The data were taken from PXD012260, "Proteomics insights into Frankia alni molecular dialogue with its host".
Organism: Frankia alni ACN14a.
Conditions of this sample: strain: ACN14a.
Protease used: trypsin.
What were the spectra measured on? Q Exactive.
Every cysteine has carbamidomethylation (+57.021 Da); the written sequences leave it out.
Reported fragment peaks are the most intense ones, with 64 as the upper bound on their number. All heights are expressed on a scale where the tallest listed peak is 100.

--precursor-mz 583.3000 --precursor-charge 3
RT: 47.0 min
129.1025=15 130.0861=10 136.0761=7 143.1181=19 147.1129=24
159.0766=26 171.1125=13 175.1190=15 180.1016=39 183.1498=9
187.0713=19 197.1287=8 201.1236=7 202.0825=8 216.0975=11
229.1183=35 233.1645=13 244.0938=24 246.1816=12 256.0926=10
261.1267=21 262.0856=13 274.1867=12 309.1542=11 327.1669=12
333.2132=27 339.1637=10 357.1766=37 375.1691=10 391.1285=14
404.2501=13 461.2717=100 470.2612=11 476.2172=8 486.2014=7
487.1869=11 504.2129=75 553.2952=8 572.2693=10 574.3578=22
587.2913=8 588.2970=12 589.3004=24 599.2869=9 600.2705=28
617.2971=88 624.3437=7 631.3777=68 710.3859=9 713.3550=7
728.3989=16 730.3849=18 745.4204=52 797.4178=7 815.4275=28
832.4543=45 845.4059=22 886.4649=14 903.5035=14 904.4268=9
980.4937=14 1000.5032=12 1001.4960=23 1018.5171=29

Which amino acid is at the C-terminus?
Residue: lysine (K).

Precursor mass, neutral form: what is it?
It is 1746.878 Da, since (m/z − 1.00728) × 3 gives that value.

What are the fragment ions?
147.11: y1; 246.18: y2; 333.21: y3; 404.25: y4; 461.27: y5; 574.36: y6; 631.38: y7; 745.42: y8; 832.45: y9; 1018.52: y11; 261.13: b2; 375.17: b3; 504.21: b4; 617.30: b5; 730.38: b6; 845.41: b7; 129.10: y1-H2O; 130.09: y1-NH3; 728.40: y8-NH3; 815.43: y9-NH3; 886.46: y10-NH3; 1000.50: y11-H2O; 1001.50: y11-NH3; 197.13: b2-CH4SO; 486.20: b4-H2O; 487.19: b4-NH3; 553.30: b5-CH4SO; 599.29: b5-H2O; 600.27: b5-NH3; 713.36: b6-NH3; 476.22: a4; 589.30: a5; 143.12: internal-GL-CO; 159.08: internal-AS; 171.11: internal-GL; 187.07: internal-DA; 201.12: internal-ID-CO; 202.08: internal-SN; 216.10: internal-GAS; 229.12: internal-ID; 244.09: internal-NE; 262.09: internal-M[Oxidation]N; 339.16: internal-NEL-H2O; 357.18: internal-NEL; 391.13: internal-M[Oxidation]NE; 470.26: internal-NELI

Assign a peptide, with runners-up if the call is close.
LM[Oxidation]NELIDASNGLGASVK
Match confidence: near certain, 99%

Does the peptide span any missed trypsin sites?
None.

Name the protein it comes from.
Small ribosomal subunit protein uS7 (rpsG, Q0RRS5), residues 120 to 136.

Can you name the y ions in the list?
y1, y2, y3, y4, y5, y6, y7, y8, y9 and y11.